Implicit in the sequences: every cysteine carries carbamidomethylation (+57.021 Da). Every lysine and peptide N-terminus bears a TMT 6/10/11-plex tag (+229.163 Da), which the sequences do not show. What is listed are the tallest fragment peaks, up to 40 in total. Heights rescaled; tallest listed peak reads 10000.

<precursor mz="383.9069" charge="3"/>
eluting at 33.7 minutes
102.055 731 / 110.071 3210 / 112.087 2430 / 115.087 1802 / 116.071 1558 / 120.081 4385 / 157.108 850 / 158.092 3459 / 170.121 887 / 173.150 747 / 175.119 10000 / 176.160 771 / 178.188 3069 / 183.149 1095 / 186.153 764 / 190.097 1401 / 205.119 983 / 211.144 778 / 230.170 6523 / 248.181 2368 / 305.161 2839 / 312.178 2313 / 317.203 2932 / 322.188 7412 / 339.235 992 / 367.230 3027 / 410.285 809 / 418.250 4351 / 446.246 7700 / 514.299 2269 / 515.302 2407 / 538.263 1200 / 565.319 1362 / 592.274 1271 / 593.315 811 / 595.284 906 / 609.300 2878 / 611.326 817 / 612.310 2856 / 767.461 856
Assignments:
175.12 → y1
514.30 → y4
367.23 → b1
157.11 → y1-18
158.09 → y1-17
339.24 → a1
102.06 → immonium E
110.07 → immonium H
112.09 → immonium R-17
230.17 → cleaved tag
Top candidate: HLRPLER (prob. 90%)
Mods: only the fixed ones
Calculated monoisotopic mass: 1148.6981 Da
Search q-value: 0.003
Precursor neutral mass: 1148.699 Da
Residues whose order the peaks leave open: L2-R3, P4-E6

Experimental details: The sample was sourced from Homo sapiens. Digestion of the proteins employed trypsin. The measurements used Q Exactive as the mass spectrometer and HCD for fragmentation.